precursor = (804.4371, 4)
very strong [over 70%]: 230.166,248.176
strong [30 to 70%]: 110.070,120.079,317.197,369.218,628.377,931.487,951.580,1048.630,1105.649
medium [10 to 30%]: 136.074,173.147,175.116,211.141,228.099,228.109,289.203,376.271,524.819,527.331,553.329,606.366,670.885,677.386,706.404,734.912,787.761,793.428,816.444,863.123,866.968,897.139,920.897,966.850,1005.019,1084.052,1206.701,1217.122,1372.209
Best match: [TMT6plex]-SPLTPEK[TMT6plex]EAGYTEFTGPPQK[TMT6plex]PPR (confident, 99%)
Chemical formula: C138[13C]12H235N32[15N]3O42
Calculated monoisotopic mass: 3213.7642 Da
Error: -14.0 ppm
Bonds covered: 17 of 22
Organism: Mus musculus
Order taken from the database: P2-L3, P5-E6, P18-K20
Peak identities:
- y1, 175.116
- y3, 369.218
- y6, 951.580
- y7, 1048.630
- y7^2, 524.819
- y8, 1105.649
- y8^2, 553.329
- y9, 1206.701
- y10^2, 677.386
- y17^3, 787.761
- y19^3, 863.123
- y22^3, 966.850
- b1, 317.197
- b3, 527.331
- b4, 628.377
- b7^2, 606.366
- b8^2, 670.885
- b9^2, 706.404
- b10^2, 734.912
- b11^2, 816.444
- b12^2, 866.968
- b13^2, 931.487
- b14^2, 1005.019
- b16^2, 1084.052
- a1, 289.203
- internal PL, 211.141
- imm. F, 120.079
- imm. Y, 136.074
- whole tag, 230.166

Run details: This one is from Mus musculus. Proteolysis was carried out with trypsin. Acquired on Orbitrap Exploris 240 with HCD.